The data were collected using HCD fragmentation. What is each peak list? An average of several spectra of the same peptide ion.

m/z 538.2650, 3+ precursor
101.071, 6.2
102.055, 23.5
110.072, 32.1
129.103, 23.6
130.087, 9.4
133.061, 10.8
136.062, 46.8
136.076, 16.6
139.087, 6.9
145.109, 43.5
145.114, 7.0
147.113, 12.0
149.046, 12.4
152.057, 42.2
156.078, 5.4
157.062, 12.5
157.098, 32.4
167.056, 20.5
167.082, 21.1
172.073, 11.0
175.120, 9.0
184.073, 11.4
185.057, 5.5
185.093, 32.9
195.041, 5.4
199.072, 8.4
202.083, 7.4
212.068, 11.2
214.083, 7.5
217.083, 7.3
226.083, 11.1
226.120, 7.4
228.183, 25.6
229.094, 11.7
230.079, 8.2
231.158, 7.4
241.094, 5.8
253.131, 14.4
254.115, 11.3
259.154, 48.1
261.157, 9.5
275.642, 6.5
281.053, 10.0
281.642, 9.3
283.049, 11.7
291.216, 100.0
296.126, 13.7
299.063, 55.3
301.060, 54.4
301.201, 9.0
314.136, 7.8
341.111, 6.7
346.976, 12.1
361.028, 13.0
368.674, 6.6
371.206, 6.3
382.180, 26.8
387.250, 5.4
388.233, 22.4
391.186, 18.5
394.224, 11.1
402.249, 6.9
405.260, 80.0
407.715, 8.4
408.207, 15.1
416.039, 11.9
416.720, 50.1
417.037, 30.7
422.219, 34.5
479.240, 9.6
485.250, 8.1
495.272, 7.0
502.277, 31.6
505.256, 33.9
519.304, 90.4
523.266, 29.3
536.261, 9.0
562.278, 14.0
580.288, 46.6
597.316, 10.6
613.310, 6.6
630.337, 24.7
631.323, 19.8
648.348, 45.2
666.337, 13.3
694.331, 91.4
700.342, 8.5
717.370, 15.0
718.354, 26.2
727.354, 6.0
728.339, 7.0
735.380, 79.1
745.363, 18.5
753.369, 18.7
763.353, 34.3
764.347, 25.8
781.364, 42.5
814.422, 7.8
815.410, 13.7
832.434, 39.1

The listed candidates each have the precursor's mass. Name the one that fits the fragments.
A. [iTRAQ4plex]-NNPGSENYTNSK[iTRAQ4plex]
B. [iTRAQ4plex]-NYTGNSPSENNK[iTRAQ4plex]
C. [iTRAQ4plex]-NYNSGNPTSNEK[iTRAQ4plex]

B fits best. Ion types: b and y; matched: 2 for A, 13 for B and 4 for C.

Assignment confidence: 0.99
Labelled peaks: {"291.216": "y1", "694.331": "b5", "519.304": "y3", "405.260": "y2", "735.380": "y5", "416.720": "y6++", "259.154": "b1", "580.288": "b4", "648.348": "y4", "145.109": "tag ion", "781.364": "b6", "832.434": "y6", "422.219": "b2", "763.353": "b6-H2O", "505.256": "b3-H2O", "185.093": "internal SP", "157.098": "internal SP-CO", "502.277": "y3-NH3", "523.266": "b3", "718.354": "y5-NH3", "764.347": "b6-H2O 13C", "630.337": "y4-H2O", "102.055": "imm E", "388.233": "y2-NH3", "167.082": "internal SP-H2O", "631.323": "y4-NH3", "753.369": "a6", "136.076": "imm Y", "408.207": "y6-NH3++", "717.370": "y5-H2O", "562.278": "b4-H2O", "815.410": "y6-NH3", "296.126": "internal PSE-H2O", "666.337": "a5", "229.094": "internal NN", "184.073": "internal NS-H2O", "394.224": "a2", "172.073": "internal GN", "199.072": "internal SE-H2O", "407.715": "y6-H2O++", "814.422": "y6-H2O", "314.136": "internal PSE", "231.158": "a1", "202.083": "internal NS", "217.083": "internal SE", "495.272": "a3", "387.250": "y2-H2O"}